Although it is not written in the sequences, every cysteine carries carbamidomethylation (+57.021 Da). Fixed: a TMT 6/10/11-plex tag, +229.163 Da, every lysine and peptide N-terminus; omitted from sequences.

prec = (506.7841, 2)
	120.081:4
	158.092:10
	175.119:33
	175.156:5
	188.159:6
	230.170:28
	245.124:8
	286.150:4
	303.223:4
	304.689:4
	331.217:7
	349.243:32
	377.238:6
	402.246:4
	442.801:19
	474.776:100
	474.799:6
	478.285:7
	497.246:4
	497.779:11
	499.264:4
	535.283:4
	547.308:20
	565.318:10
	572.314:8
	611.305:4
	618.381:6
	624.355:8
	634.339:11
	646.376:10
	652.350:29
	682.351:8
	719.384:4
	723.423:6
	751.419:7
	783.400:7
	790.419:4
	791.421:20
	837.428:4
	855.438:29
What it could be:
* TFSSVSR - secure
Mods: only the fixed ones | Formula: C41[13C]4H74N11[15N]O14 | Calculated mass: 1011.5552 Da | Error: -1.5 ppm | Matched intensity: 43% | Cleavages seen: 6 of 6 | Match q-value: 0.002 | Source protein: Lipopolysaccharide-responsive and beige-like anchor protein (Lrba, Q9ESE1) | Species: Mus musculus | Residues whose order the peaks leave open: none
Fragment assignments:
175.119 y1
535.283 y5
682.351 y6
331.217 b1
478.285 b2
565.318 b3
652.350 b4
751.419 b5
158.092 y1-NH3
245.124 y2-NH3
547.308 b3-H2O
634.339 b4-H2O
303.223 a1
624.355 a4
723.423 a5
497.779 precursor-H2O^2
120.081 immonium F
230.170 whole tag

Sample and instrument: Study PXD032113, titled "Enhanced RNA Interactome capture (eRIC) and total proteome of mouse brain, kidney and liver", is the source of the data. The sample derives from Mus musculus. Recorded for this sample: strain: C57BL/6J; genotype: wild type. Proteolysis: trypsin. Acquisition instrument: Orbitrap Fusion Lumos.